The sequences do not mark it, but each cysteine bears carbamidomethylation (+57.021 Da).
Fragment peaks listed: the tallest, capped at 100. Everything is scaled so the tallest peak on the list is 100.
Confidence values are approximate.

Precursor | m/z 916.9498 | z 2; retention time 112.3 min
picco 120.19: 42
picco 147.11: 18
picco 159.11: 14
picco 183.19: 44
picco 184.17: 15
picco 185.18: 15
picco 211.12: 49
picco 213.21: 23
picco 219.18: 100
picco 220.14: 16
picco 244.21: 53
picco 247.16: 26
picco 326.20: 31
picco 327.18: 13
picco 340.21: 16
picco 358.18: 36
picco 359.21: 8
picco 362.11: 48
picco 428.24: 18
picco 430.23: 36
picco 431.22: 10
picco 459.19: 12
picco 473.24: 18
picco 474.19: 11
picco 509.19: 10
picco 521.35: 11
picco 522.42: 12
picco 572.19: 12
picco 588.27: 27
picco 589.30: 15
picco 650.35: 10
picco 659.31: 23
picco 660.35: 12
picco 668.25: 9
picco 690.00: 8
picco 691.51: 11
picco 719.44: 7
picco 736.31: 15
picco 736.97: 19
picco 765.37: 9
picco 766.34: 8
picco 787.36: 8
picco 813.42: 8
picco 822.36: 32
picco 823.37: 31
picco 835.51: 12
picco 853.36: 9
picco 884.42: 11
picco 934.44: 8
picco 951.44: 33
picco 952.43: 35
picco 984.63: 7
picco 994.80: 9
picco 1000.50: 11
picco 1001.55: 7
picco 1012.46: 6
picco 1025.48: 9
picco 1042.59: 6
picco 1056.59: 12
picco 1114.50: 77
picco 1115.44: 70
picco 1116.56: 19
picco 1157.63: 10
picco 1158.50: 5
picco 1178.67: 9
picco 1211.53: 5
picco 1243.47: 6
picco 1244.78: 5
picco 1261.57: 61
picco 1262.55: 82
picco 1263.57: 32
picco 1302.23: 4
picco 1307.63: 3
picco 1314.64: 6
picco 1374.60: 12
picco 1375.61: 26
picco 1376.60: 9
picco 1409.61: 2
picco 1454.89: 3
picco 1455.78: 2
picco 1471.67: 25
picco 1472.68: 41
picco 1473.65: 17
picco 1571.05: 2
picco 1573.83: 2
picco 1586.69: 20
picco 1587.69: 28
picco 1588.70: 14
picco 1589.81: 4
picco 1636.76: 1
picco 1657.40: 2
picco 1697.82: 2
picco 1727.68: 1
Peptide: FVDPLFYEYAGTWPK
Match probability: 99%
Could also be: n/a
Modifications: none
Intensity explained: 40%
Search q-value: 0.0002
Protein: Vitellogenin 2 (vtg2, Q1MTC4)
Residues: 72-86
Organism: Danio rerio
Measured neutral mass: 1831.885 Da
Order taken from the database: F1-V2, G11-T12
Fragment matches:
- 147.11: y1
- 159.11: W immonium
- 219.18: a2
- 244.21: y2
- 247.16: b2
- 362.11: b3
- 430.23: y3
- 459.19: b4
- 572.19: b5
- 588.27: y5
- 659.31: y6
- 660.35: y6 iso1
- 719.44: b6
- 736.31: y12++
- 822.36: y7
- 934.44: y8-NH3
- 951.44: y8
- 1114.50: y9
- 1243.47: y10-H2O
- 1261.57: y10
- 1374.60: y11
- 1375.61: a12
- 1471.67: y12
- 1586.69: y13

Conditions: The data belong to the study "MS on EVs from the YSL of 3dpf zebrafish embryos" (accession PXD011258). Sample: Danio rerio. Conditions of this sample: material: extracellular vesicles. Enzymatic digestion was performed using trypsin. Instrument used: LTQ Orbitrap. Fragmentation used: HCD. MS2 resolution: low (0.5 m/z tolerance).